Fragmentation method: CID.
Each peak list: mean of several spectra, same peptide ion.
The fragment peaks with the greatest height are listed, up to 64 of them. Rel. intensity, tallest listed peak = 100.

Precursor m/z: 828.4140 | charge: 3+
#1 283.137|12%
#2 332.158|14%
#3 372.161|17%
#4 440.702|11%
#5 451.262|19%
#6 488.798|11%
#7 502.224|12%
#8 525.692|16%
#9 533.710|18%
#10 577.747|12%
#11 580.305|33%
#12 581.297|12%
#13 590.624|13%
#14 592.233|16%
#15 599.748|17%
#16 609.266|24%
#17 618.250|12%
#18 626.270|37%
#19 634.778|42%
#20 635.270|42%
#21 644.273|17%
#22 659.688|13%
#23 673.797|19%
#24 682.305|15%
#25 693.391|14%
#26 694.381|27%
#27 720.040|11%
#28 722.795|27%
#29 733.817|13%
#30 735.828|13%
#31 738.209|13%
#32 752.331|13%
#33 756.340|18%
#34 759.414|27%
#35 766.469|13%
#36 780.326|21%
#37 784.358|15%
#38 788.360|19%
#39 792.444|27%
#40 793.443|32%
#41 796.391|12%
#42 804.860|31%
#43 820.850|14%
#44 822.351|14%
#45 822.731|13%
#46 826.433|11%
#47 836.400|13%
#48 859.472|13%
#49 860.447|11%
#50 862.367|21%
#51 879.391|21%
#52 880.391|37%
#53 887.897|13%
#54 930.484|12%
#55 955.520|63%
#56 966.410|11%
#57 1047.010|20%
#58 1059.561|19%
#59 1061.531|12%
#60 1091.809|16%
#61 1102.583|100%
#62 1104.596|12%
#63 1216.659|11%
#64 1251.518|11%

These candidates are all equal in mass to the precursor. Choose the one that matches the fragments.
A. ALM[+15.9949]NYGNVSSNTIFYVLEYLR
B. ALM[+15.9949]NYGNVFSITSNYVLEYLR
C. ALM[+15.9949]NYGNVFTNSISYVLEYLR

A = ALM[+15.9949]NYGNVSSNTIFYVLEYLR. Matched b and y fragment ions: 12 for A, 9 for B and 9 for C.

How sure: very high, 99%
Peak assignments: 1102.58 = y8, 955.52 = y7, 580.31 = y4, 759.41 = y12(2+), 792.44 = y6, 609.27 = b5, 780.33 = b7, 879.39 = b8, 862.37 = b8-17, 451.26 = y3, 592.23 = b5-17, 332.16 = b3, 693.39 = y5, 822.73 = parent-17(3+), 752.33 = a7, 966.41 = b9, 1251.52 = b12-17